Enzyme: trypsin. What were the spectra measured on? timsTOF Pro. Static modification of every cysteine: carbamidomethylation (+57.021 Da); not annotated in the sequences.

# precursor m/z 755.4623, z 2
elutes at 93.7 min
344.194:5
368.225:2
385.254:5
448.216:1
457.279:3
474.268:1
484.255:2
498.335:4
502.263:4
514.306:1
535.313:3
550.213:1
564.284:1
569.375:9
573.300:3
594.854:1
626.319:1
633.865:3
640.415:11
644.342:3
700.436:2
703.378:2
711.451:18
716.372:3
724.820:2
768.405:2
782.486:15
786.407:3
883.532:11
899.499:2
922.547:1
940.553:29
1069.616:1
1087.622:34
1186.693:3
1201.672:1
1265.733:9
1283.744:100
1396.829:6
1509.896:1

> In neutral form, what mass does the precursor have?
The calculation (m/z − 1.00728) × 2 returns 1508.910 Da.

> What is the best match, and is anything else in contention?
LLPVFGTAAAALPLR (near certain, 99%)

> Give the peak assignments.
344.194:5 int(PVF)
368.225:2 y3-NH3
385.254:5 y3
448.216:1 unassigned
457.279:3 int(LPVF)
474.268:1 unassigned
484.255:2 unassigned
498.335:4 y4
502.263:4 int(PVFGT)
514.306:1 unassigned
535.313:3 y11-H2O++
550.213:1 unassigned
564.284:1 unassigned
569.375:9 y5
573.300:3 int(PVFGTA)
594.854:1 unassigned
626.319:1 unassigned
633.865:3 y13-NH3++
640.415:11 y6
644.342:3 unassigned
700.436:2 unassigned
703.378:2 unassigned
711.451:18 y7
716.372:3 unassigned
724.820:2 unassigned
768.405:2 unassigned
782.486:15 y8
786.407:3 unassigned
883.532:11 y9
899.499:2 unassigned
922.547:1 y10-H2O
940.553:29 y10
1069.616:1 y11-H2O
1087.622:34 y11
1186.693:3 y12
1201.672:1 unassigned
1265.733:9 y13-H2O
1283.744:100 y13
1396.829:6 y14
1509.896:1 unassigned

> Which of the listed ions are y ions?
y3, y4, y5, y6, y7, y8, y9, y10, y11, y12, y13 and y14.

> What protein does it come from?
Vitellogenin (vtg1, Q92093, Oncorhynchus mykiss), residues 499 to 513 (other genes whose proteins hold it: 44).

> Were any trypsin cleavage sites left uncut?
There are none.

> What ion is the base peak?
The ion observed at m/z 1283.744 is y13. It represents the last 13 residues (PVFGTAAAALPLR), charge 1+.